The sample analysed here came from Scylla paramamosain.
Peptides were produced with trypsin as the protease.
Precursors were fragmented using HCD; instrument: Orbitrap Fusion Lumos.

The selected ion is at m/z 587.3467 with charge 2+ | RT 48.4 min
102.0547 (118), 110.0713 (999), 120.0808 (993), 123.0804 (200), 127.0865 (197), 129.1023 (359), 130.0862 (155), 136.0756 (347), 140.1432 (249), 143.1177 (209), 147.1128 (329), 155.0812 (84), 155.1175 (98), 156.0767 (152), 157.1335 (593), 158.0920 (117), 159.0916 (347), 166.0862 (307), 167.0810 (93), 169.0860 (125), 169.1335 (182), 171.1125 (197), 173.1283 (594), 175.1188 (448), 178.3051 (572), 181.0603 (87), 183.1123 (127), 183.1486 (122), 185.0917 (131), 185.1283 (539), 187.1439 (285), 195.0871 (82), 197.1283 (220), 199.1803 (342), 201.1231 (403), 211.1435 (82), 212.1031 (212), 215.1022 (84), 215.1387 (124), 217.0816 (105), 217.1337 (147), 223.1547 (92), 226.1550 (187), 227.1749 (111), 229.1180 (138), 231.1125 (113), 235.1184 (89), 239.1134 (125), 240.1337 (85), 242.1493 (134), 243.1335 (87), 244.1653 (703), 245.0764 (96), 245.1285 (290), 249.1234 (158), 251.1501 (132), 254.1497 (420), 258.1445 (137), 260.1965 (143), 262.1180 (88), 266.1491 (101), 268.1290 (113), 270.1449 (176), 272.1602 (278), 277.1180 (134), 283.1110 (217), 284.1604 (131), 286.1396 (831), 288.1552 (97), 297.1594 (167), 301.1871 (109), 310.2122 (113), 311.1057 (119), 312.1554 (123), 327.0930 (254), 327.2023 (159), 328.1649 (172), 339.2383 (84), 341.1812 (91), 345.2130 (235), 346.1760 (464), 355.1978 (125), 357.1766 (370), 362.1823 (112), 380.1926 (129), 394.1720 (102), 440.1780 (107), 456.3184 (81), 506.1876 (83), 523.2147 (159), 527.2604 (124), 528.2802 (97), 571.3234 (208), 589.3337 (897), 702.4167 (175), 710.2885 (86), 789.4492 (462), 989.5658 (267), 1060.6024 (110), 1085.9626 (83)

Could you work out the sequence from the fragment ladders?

The neutral mass of the precursor (m/z 587.3467, 2+) is 1172.679 Da.

y series (read from the C-terminus; start 19.018, water plus a proton):
y1 147.1128: +128.0950 = K
y2 244.1653: +97.0525 = P
y3 345.2130: +101.0477 = T
y5 589.3337: +244.1207 = a gap, perhaps F + P, or L/I + M
y6 702.4167: +113.0830 = L/I
y7 789.4492: +87.0325 = S
y9 989.5658: +200.1166 = a gap, perhaps L/I + S, or T + V
y10 1060.6024: +71.0366 = A
What is left from the last y ion to MH+: 113.08 = L/I

b fragments, read from the N-terminus, starting with one proton (1.007):
b2 185.1283: +184.1210 = a gap, perhaps A + L/I
b3 272.1602: +87.0319 = S

Between the cleavages of b 272.1602 and y 789.4492, by the precursor mass: 113.08 = L/I

Together the steps give LASLSL{244.1207}TPK, with each open stretch written as its mass. L = Leu or Ile.

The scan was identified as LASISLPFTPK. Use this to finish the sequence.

PF weighs 244.121, for the gap of 244.1207.
Whole peptide: calculated 1172.681 Da, measured 1172.679.

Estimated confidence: confident, 99%
Peaks accounted for: immonium F (120.0808); y(1)-18 (129.1023); y(1)-17 (130.0862); y(1) (147.1128); a(2) (157.1335); b(2) (185.1283); y(2)-18 (226.1550); y(2) (244.1653); b(3)-18 (254.1497); int SIS-18 (270.1449); b(3) (272.1602); int SIS (288.1552); y(3)-18 (327.2023); int PFT-18 (328.1649); y(3) (345.2130); int PFT (346.1760); y(5)-18 (571.3234); y(5) (589.3337); y(6) (702.4167); y(7) (789.4492); y(9) (989.5658); y(10) (1060.6024)